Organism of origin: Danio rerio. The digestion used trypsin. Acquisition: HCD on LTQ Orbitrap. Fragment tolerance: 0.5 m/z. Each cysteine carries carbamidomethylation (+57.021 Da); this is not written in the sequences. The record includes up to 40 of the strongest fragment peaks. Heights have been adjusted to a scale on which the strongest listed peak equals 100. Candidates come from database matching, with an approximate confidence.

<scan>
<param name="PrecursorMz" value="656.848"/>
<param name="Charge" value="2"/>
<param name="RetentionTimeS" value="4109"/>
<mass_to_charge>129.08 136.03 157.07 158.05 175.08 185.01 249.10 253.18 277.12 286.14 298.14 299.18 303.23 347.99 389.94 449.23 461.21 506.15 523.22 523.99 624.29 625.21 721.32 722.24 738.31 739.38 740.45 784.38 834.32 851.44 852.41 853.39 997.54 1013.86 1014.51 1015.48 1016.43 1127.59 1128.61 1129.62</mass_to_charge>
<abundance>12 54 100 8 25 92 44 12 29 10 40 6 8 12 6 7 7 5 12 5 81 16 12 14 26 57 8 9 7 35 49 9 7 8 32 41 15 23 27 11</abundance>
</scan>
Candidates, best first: {"PSIYLDYARSK": "98%"}
Molecular formula: C60H93N15O18
Calculated monoisotopic mass: 1311.6823 Da
Backbone bonds with an ion: 5 of 10
Marked peaks:
129.08	y(1)-H2O
136.03	Y immonium
157.07	a(2)
185.01	b(2)
298.14	b(3)
624.29	y(5)
625.21	y(5) isotope
721.32	y(6)-H2O
722.24	y(6)-NH3
739.38	y(6)
740.45	y(6) isotope
852.41	y(7)
853.39	y(7) isotope
997.54	y(8)-H2O
1015.48	y(8)
1016.43	y(8) isotope
1128.61	y(9)
1129.62	y(9) isotope